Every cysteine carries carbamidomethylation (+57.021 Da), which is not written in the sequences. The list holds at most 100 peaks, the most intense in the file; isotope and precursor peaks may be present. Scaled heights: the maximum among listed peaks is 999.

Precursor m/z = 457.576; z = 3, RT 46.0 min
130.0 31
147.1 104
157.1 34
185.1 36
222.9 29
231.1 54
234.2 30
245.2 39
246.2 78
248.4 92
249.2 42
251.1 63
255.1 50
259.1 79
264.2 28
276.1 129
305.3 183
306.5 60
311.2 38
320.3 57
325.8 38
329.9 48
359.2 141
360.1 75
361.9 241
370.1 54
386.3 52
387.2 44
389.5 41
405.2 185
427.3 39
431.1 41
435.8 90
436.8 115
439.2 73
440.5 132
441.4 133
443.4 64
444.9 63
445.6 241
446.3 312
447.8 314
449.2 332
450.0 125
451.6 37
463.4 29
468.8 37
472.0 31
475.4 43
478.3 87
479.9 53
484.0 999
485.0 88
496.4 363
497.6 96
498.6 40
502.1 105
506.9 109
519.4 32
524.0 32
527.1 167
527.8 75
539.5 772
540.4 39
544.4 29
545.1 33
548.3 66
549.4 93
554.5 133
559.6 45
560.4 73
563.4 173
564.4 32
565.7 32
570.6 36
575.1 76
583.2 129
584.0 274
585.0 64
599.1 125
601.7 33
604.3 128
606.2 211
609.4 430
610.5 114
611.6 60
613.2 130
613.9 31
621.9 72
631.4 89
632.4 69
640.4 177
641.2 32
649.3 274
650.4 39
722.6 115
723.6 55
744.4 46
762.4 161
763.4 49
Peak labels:
m/z 147.1: y1
m/z 246.2: y2
m/z 276.1: b2
m/z 305.3: y5++
m/z 359.2: y3
m/z 361.9: y6++
m/z 405.2: b3
m/z 478.3: y4-H2O
m/z 484.0: y8++
m/z 496.4: y4
m/z 502.1: b4
m/z 506.9: b8++
m/z 539.5: y9-H2O++
m/z 554.5: b9-H2O++
m/z 563.4: b9++
m/z 606.2: y10++
m/z 609.4: y5
m/z 610.5: y5 isotope
m/z 613.2: b10++
m/z 649.3: b5
m/z 650.4: b5 isotope
m/z 722.6: y6
m/z 723.6: y6 isotope
m/z 762.4: b6
m/z 763.4: b6 isotope
Top hit: CDEPFILHLVK [high, 99%]
Theoretical neutral mass: 1369.7064 Da | Intensity explained: 48% | Bond coverage: 10 of 10 | Organism: Trypanosoma brucei

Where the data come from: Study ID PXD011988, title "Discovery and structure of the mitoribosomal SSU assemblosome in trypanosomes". Sample species: Trypanosoma brucei brucei TREU927. Conditions of this sample: strain: TREU927; material: affinity-purified mitoribosomal small subunit assembly intermediate. The peptides result from digestion with trypsin. Instrument | LTQ Orbitrap Elite. Low-resolution MS/MS; allow 0.5 m/z on fragment masses.